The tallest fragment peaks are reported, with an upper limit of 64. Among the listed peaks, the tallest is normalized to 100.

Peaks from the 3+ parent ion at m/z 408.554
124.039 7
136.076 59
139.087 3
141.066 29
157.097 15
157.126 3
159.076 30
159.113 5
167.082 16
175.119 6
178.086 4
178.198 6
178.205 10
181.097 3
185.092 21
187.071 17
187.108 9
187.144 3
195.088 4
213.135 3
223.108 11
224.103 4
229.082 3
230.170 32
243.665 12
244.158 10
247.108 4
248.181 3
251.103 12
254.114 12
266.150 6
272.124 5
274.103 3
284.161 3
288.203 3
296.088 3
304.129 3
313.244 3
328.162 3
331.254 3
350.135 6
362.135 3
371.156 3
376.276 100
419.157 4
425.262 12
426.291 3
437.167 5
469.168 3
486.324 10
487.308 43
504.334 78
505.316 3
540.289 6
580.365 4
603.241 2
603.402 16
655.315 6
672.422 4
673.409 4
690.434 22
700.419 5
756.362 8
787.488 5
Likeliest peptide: GEYSPSVQK(+229.16)
Probability: 0.99
Mods: a TMT 6/10/11-plex tag on K9
Monoisotopic mass: 1222.6397 Da
Bonds covered: 7 of 8
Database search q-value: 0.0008
Source protein: Uricase (Uox, P25688)
Position in protein: 228-236
Protein's organism: Mus musculus
Neutral mass: 1222.640 Da
Fragment assignments:
124.039 7 ?
136.076 59 imm. Y
139.087 3 ?
141.066 29 ?
157.097 15 int(SP-28)
157.126 3 ?
159.076 30 a2
159.113 5 int(SV-28)
167.082 16 int(SP-18)
175.119 6 ?
178.086 4 ?
178.198 6 ?
178.205 10 ?
181.097 3 ?
185.092 21 int(SP)
187.071 17 b2
187.108 9 int(SV)
187.144 3 ?
195.088 4 ?
213.135 3 ?
223.108 11 int(YS-28)
224.103 4 ?
229.082 3 ?
230.170 32 intact tag
243.665 12 ?
244.158 10 y2-17^2+
247.108 4 ?
248.181 3 ?
251.103 12 int(YS)
254.114 12 int(SPS-18)
266.150 6 int(PSV-18)
272.124 5 int(SPS)
274.103 3 ?
284.161 3 int(PSV)
288.203 3 ?
296.088 3 ?
304.129 3 ?
313.244 3 ?
328.162 3 ?
331.254 3 ?
350.135 6 b3
362.135 3 ?
371.156 3 ?
376.276 100 y1
419.157 4 b4-18
425.262 12 ?
426.291 3 ?
437.167 5 b4
469.168 3 ?
486.324 10 y2-18
487.308 43 y2-17
504.334 78 y2
505.316 3 ?
540.289 6 ?
580.365 4 ?
603.241 2 b6-18
603.402 16 y3
655.315 6 ?
672.422 4 y4-18
673.409 4 y4-17
690.434 22 y4
700.419 5 ?
756.362 8 ?
787.488 5 y5

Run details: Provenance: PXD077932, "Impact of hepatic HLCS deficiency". Taxon: Mus musculus. Sample details: run type: fraction series; material: liver; genotype: Hlcs floxed; time: 24 h fasted; tmt mix: eGFP-injected control and iCre-injected Hlcs liver knockout; fraction: 7. Peptides were produced with trypsin as the protease. Instrument: Orbitrap Fusion Lumos, HCD.